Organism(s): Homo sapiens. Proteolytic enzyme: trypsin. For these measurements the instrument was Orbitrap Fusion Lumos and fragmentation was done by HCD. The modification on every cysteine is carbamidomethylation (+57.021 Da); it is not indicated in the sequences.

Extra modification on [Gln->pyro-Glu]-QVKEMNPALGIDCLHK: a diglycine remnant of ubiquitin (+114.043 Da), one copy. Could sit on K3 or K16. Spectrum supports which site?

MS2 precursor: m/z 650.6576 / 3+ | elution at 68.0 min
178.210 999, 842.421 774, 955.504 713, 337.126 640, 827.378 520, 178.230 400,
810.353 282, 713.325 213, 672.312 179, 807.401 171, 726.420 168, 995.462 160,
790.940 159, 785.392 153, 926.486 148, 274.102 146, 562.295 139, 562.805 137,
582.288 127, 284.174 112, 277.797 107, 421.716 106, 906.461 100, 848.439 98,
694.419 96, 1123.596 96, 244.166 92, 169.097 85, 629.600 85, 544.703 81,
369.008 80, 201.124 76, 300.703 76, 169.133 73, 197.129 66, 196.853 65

K3 is the site: [Gln->pyro-Glu]-QVK[GG]EMNPALGIDCLHK. K3 fits b6 at 827.378, y7 at 842.421 and y8 at 955.504; the alternative, K16, fails to.

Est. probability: 0.99
What each peak is:
* 284.17 = y2 +HK
* 672.31 = y5 +DCL
* 785.39 = y6 +I
* 842.42 = y7 +G
* 421.72 = y7²⁺
* 955.50 = y8 +L
* 1123.60 = y10 +PA
* 562.30 = y10²⁺
* 582.29 = b4
* 713.33 = b5 +M
* 827.38 = b6 +N
* 995.46 = b8 +PA
* 810.35 = b6-NH3
* 169.10 = int PA